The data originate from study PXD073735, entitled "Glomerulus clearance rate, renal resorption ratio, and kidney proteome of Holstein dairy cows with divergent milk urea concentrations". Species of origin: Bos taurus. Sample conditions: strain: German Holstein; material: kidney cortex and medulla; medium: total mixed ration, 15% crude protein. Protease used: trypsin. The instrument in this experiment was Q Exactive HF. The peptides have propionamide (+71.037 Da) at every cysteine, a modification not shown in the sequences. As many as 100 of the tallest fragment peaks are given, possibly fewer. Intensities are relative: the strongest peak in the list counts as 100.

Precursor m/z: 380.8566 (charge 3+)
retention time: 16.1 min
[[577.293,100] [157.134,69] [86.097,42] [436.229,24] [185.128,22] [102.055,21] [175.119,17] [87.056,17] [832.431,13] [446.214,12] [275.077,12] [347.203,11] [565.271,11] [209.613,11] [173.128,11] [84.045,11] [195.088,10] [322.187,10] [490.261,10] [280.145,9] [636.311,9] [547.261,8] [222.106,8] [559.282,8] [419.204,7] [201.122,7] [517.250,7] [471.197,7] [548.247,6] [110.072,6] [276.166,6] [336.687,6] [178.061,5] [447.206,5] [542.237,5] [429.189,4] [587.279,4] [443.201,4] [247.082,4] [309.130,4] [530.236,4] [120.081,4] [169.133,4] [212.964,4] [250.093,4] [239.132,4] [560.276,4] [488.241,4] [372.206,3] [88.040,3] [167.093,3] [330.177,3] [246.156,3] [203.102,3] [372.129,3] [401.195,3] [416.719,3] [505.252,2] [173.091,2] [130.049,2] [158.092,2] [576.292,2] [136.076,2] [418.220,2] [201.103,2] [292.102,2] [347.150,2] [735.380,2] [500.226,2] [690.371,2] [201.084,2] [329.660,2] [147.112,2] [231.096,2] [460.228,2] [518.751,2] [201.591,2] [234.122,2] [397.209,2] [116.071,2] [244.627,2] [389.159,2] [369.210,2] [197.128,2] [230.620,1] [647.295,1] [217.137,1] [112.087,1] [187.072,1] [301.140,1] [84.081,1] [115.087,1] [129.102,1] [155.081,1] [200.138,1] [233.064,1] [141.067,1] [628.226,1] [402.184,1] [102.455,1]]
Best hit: NGHPVAENFR (secure, 99%)
Chemical formula: C49H73N17O15 | Share of listed intensity explained: 27% | Bonds covered: 7 of 9 | Protein's organism: Bos taurus | Neutral mass: 1139.548 Da | Residues whose order the peaks leave open: N1-H3
Peak annotations:
436.229: y3
102.055: Imm-E
175.119: y1
87.056: a1
832.431: y7
565.271: y4
84.045: Imm-E-H2O
322.187: y2
636.311: y5
547.261: y4-H2O
419.204: y3-NH3
548.247: y4-NH3
110.072: Imm-H
309.130: b3
120.081: Imm-F
416.719: y7^2+
505.252: b5
158.092: y1-NH3
576.292: b6
418.220: y3-H2O
292.102: b3-NH3
735.380: y6
397.209: int. PVAE
389.159: b4-NH3
112.087: Imm-R-NH3